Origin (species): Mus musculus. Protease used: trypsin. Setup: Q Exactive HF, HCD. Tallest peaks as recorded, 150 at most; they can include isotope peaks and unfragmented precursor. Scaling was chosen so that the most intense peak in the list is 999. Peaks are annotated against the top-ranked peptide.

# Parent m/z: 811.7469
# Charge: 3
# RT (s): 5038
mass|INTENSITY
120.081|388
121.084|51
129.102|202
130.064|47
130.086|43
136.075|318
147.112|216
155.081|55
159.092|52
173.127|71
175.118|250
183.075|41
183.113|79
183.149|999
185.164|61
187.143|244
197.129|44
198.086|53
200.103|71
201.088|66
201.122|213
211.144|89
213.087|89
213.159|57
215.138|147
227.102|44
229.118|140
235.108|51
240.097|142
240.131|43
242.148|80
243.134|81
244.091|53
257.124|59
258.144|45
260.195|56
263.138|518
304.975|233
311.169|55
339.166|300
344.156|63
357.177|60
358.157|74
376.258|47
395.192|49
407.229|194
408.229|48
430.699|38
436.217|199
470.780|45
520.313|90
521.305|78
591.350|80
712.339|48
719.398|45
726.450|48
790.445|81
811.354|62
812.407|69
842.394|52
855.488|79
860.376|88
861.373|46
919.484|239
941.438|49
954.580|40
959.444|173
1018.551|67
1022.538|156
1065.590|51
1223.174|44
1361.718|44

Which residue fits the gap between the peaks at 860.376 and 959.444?
Observed difference: 99.068. Matching residue: valine (V). Residue mass: 99.068.

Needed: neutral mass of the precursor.
2432.219 Da, i.e. (m/z − 1.00728) × 3.

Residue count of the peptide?
Residues: 22.

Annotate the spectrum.
y1 +K	147.11
y2 +L	260.20
y3 +M[+15.9949]	407.23
y4 +L	520.31
y5 +A	591.35
y7 +AQ	790.45
y8 +E	919.48
y9 +V	1018.55
b2 +TL	215.14
b7	860.38
b8 +V	959.44
y1-H2O	129.10
y1-NH3	130.09
y7-CH4SO	726.45
y8-CH4SO	855.49
b2-H2O	197.13
b8-H2O	941.44
a2	187.14
internal LGS-H2O	240.13
internal LGS	258.14
internal QVE-H2O	339.17
internal GSAQ	344.16
internal QVE	357.18
internal EEV	358.16
y3+i	408.23
b7+i	861.37

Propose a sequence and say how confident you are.
* TLQQMEEVLGSAQVEAQALM[+15.9949]LK (0.99)